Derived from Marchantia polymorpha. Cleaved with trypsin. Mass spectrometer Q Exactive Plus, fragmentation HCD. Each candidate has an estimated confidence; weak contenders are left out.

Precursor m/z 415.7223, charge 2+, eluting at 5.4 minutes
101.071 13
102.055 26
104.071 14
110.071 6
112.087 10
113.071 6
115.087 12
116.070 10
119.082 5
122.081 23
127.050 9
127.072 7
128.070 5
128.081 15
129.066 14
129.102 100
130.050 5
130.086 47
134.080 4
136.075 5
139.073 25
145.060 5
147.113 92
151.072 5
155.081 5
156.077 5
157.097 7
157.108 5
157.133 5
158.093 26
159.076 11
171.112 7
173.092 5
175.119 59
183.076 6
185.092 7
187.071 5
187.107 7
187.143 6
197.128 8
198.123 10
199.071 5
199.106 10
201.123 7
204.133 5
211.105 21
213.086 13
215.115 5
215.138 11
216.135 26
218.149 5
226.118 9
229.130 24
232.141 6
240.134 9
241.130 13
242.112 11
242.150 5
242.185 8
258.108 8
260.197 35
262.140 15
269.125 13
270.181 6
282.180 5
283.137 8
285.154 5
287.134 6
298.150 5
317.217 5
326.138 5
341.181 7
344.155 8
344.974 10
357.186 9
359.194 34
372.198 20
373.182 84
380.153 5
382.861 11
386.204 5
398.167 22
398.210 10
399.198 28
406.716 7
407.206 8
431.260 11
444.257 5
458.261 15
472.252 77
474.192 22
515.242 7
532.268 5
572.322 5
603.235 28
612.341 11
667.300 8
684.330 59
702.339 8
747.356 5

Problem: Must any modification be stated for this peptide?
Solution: Negative.

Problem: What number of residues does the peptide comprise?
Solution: It contains 7 residues.

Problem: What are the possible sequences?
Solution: RTDVPDK (prob. 0.90)

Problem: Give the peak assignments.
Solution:
  147.113 y1
  262.140 y2
  359.194 y3
  458.261 y4
  373.182 b3
  472.252 b4
  285.154 b5²⁺
  684.330 b6
  129.102 y1-H2O
  130.086 y1-NH3
  341.181 y3-H2O
  241.130 b2-NH3
  667.300 b6-NH3
  444.257 a4
  406.716 p-H2O²⁺
  407.206 p-NH3²⁺
  112.087 immonium R-NH3

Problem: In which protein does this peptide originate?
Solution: GST N-terminal domain-containing protein (AXG93_2528s1810, A0A176WPQ8), residues 293 to 299; it is shared, with other genes numbering 1.

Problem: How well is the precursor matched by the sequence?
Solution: The calculated m/z is 415.7220, so the error is +0.8 ppm.

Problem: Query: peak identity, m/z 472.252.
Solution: The peak at m/z 472.252 is b4: the first 4 residues (RTDV), charge 1+.

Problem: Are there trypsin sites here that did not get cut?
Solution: Yes, 1; the enzyme did not cut after R1.